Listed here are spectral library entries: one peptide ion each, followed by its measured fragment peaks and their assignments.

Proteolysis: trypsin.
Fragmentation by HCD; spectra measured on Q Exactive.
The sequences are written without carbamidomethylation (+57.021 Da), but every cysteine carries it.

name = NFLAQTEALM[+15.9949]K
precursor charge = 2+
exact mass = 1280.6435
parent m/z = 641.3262
- 101.0714 [9] "imm(Q)"
- 104.0533 [13] "imm(M)"
- 110.0717 [28]
- 120.0811 [42] "imm(F)"
- 129.1025 [15] "y1-H2O"
- 130.0653 [10]
- 136.0759 [34]
- 147.1129 [15] "y1"
- 175.1191 [10]
- 193.0972 [8]
- 200.1037 [8] "internal-AQ"
- 217.0991 [10]
- 234.1239 [100] "a2"
- 235.1230 [16]
- 262.1190 [57] "b2"
- 266.1249 [8]
- 292.1324 [9]
- 294.1485 [16] "y2"
- 316.1661 [10]
- 345.2137 [19]
- 350.1505 [9]
- 358.1745 [8] "b3-NH3"
- 375.2031 [47] "b3"
- 407.2335 [9] "y3"
- 478.2708 [12] "y4"
- 558.3240 [9]
- 596.3049 [8]
- 644.3641 [9] "y6-CH4SO"
- 681.3705 [17]
- 708.3613 [22] "y6"
- 733.3708 [12]
- 772.4203 [11] "y7-CH4SO"
- 819.3994 [11] "y7-NH3"
- 836.4214 [16] "y7"
- 843.4572 [30] "y8-CH4SO"
- 907.4568 [48] "y8"
- 928.5272 [11]
- 956.5461 [16] "y9-CH4SO"
- 1016.5532 [9]
- 1020.5427 [25] "y9"
Conf.: 99%

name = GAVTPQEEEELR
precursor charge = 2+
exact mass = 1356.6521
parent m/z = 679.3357
- 101.0715 [10] "a2"
- 102.0554 [5] "imm(E)"
- 110.0716 [5]
- 114.3822 [3]
- 129.0658 [4] "b2"
- 129.1028 [9]
- 136.0760 [9]
- 147.1129 [5]
- 173.1281 [3] "internal-VT-CO"
- 175.1191 [9] "y1"
- 183.1131 [11] "internal-VT-H2O"
- 185.0922 [8]
- 199.1807 [8]
- 201.1237 [16] "internal-VT"
- 226.1186 [4] "internal-PQ"
- 228.1352 [28] "b3"
- 241.0807 [4]
- 244.0934 [4]
- 244.1654 [11]
- 277.0867 [11]
- 288.2033 [9] "y2"
- 301.5112 [11]
- 329.1825 [21] "b4"
- 406.1285 [14]
- 506.7348 [5] "y8-NH3^2+"
- 515.2480 [44] "y8^2+"
- 546.2885 [4] "y4"
- 565.7687 [13] "y9^2+"
- 571.7304 [14]
- 661.3054 [4]
- 675.3324 [9] "y5"
- 804.3714 [18] "y6"
- 929.4534 [3]
- 932.4221 [9] "y7"
- 1029.4879 [100] "y8"
- 1045.3954 [12]
- 1112.4712 [4]
- 1130.5459 [17] "y9"
- 1131.5271 [9]
- 1142.4509 [5]
Conf.: 99%